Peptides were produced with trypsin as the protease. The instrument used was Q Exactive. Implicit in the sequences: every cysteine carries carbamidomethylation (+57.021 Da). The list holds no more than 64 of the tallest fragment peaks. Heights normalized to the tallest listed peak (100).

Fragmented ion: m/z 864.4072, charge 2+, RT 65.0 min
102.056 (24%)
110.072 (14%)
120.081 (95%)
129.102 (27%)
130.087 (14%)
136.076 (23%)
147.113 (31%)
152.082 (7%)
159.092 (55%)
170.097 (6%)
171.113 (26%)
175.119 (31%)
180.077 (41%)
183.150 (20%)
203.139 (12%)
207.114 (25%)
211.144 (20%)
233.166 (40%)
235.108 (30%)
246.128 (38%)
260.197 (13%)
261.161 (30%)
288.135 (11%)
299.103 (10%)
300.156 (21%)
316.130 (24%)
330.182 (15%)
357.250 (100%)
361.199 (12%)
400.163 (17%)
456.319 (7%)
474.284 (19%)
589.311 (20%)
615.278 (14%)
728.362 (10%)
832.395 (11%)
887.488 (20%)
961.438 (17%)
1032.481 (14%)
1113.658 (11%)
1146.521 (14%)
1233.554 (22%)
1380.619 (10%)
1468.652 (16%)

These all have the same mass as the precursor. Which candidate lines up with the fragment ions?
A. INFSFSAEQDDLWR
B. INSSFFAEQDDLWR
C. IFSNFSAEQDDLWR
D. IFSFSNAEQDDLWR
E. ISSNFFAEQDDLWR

Option D. Count of matched b and y ions: 7 for A, 7 for B, 9 for C, 11 for D and 7 for E.

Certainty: secure, 99%
Labelled peaks:
- imm(E), 102.056
- imm(F), 120.081
- imm(W), 159.092
- y1, 175.119
- a2, 233.166
- b2, 261.161
- b3-H2O, 330.182
- y2, 361.199
- y3, 474.284
- y4, 589.311
- y6, 832.395
- y7, 961.438
- y8, 1032.481
- y9, 1146.521
- y10, 1233.554
- y11, 1380.619